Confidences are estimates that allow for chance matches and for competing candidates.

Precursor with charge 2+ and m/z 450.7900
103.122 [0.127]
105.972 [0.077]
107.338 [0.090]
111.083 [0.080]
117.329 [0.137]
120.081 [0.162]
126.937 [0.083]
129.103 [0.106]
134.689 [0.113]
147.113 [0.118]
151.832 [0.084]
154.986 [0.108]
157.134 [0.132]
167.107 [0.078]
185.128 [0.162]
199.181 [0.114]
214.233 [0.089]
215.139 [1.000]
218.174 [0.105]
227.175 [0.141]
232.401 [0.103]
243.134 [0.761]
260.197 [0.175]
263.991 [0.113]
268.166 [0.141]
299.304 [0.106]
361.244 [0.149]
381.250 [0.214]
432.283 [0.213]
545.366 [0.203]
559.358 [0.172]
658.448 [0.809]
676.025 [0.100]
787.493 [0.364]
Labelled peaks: 129.103 -> y1-H2O | 147.113 -> y1 | 157.134 -> IA-CO internal | 185.128 -> IA internal | 199.181 -> II-CO internal | 215.139 -> a2 | 227.175 -> II internal | 243.134 -> b2 | 260.197 -> y2 | 361.244 -> y3 | 432.283 -> y4 | 545.366 -> y5 | 658.448 -> y6 | 787.493 -> y7
Possible identities: {"IEIIATLK": "99%"}
Monoisotopic mass: 899.5692 Da; Backbone bonds with an ion: 7 of 7; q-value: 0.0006; Protein's organism: Homo sapiens; Order taken from the database: none

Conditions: The sample material stems from Homo sapiens. Recorded for this sample: material: cerebrospinal fluid. Protease: trypsin. These spectra were measured on Q Exactive HF.